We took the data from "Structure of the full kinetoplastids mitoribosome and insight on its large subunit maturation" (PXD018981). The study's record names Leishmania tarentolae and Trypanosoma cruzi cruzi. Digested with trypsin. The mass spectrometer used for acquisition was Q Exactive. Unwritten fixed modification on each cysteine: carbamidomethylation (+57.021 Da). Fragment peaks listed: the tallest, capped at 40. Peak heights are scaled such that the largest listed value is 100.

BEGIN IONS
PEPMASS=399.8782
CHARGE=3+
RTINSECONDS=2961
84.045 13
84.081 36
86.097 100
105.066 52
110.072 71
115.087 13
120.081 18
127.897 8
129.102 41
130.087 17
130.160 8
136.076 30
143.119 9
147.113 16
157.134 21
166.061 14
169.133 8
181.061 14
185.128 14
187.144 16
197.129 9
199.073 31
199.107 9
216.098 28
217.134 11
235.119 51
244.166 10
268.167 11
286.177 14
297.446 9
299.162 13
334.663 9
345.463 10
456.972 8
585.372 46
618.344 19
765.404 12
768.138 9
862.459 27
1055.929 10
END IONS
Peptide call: TPHPFSMRPK
Confidence: almost certain, 99%
PTMs: none; Theoretical neutral mass: 1196.6124 Da; Mass error: +0.3 ppm; Share of listed intensity explained: 32%; Bond coverage: 6 of 9; Measured neutral mass: 1196.613 Da
Interpreted peaks:
84.08	imm. K-NH3
110.07	imm. H
120.08	imm. F
129.10	y1-H2O
130.09	y1-NH3
147.11	y1
199.11	b2
244.17	y2
618.34	y5
765.40	y6
862.46	y7